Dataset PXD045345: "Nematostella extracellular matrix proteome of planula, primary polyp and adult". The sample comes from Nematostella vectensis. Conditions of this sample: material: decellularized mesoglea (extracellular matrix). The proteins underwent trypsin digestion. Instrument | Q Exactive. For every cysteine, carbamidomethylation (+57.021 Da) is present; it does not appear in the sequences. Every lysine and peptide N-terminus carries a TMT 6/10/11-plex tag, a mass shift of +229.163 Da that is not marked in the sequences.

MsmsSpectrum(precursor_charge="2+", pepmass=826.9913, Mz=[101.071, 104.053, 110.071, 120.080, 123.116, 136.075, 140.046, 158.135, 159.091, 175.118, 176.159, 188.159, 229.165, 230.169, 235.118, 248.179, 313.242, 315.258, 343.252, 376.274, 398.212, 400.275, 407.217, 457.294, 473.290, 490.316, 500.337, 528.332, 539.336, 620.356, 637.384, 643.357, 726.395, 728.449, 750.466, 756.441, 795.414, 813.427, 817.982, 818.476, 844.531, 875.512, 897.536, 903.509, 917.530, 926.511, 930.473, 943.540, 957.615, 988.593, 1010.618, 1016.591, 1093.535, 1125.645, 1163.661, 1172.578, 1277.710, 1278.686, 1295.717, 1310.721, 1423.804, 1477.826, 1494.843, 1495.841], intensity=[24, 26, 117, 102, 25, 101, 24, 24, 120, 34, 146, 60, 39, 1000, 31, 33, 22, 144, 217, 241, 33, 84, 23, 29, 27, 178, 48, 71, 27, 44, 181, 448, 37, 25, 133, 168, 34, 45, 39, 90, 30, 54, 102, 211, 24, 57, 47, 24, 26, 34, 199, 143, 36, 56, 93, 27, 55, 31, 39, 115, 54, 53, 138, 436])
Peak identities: 101.071 = immonium Q, 120.080 = immonium F, 230.169 = intact tag, 315.258 = a1, 343.252 = b1, 376.274 = y1, 400.275 = b2, 473.290 = y2-NH3, 490.316 = y2, 500.337 = a3, 528.332 = b3, 620.356 = y3-NH3, 637.384 = y3, 643.357 = b4, 728.449 = a5, 750.466 = y4, 756.441 = b5, 817.982 = prec-H2O++, 818.476 = prec-NH3++, 875.512 = a6, 897.536 = y5, 903.509 = b6, 988.593 = a7, 1010.618 = y6, 1016.591 = b7, 1125.645 = y7, 1163.661 = b8, 1277.710 = b9, 1310.721 = y9
Candidate: LGQDLFLFNK - confident, 99%
Mods: only the fixed ones; Chemical formula: C73[13C]8H127N15[15N]2O19; Theoretical neutral mass: 1651.9703 Da; Share of listed intensity explained: 68%; Backbone bonds with an ion: 9 of 9; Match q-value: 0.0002; From protein: Lethal giant larvae homologue 2 domain-containing protein (NEMVEDRAFT_v1g85009, A7RKR7); Location: 21-30; Organism: Nematostella vectensis; Stretches of unproven order: none